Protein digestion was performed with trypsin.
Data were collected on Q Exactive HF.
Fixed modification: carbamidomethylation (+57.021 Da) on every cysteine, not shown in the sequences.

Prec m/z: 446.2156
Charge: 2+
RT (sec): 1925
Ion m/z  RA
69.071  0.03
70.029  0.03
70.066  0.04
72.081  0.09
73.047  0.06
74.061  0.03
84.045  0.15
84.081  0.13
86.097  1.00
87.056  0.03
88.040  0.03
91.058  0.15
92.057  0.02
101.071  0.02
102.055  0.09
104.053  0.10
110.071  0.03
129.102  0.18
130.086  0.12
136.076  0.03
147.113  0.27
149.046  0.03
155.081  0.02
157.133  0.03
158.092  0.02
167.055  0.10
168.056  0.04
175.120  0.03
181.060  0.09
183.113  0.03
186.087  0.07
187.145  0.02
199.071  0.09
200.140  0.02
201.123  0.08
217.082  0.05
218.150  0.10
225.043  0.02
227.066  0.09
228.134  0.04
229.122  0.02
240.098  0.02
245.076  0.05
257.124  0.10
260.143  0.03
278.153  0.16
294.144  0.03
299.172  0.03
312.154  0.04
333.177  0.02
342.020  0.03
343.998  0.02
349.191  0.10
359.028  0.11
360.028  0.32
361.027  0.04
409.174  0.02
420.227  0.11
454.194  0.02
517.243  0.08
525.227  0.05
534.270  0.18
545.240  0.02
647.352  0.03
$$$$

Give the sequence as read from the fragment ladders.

The neutral mass is 890.417 Da for the 2+ precursor at m/z 446.2156.

The y series is read from the C-terminus and starts from water plus a proton (19.018):
y1 147.113: +128.095 = K
y2 278.153: +131.040 = M
y3 349.191: +71.038 = A
y4 420.227: +71.036 = A
y5 534.270: +114.043 = N
y6 647.352: +113.082 = L/I
MH+ exceeds the last y ion by 244.07, corresponding to possibly D + E, or M(+15.99) + P

From these steps alone: {244.07}LNAAMK. I and L are not distinguished.

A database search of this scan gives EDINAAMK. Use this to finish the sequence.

244.07: ED, 244.070 by calculation
Peptide mass: 890.417 Da (calculated).

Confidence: very strong, 99%
Matched peaks: 84.045 [immonium E-H2O], 84.081 [immonium K-NH3], 86.097 [immonium L/I], 87.056 [immonium N], 88.040 [immonium D], 102.055 [a1], 104.053 [immonium M], 129.102 [y1-H2O], 130.086 [y1-NH3], 147.113 [y1], 158.092 [NA-CO internal], 186.087 [NA internal], 200.140 [IN-CO internal], 201.123 [DI-CO internal], 217.082 [a2], 227.066 [b2-H2O], 228.134 [IN internal], 229.122 [DI internal], 245.076 [b2], 257.124 [NAA internal], 260.143 [y2-H2O], 278.153 [y2], 299.172 [INA internal], 349.191 [y3], 420.227 [y4], 454.194 [b4-H2O], 517.243 [y5-NH3], 525.227 [b5-H2O], 534.270 [y5], 647.352 [y6]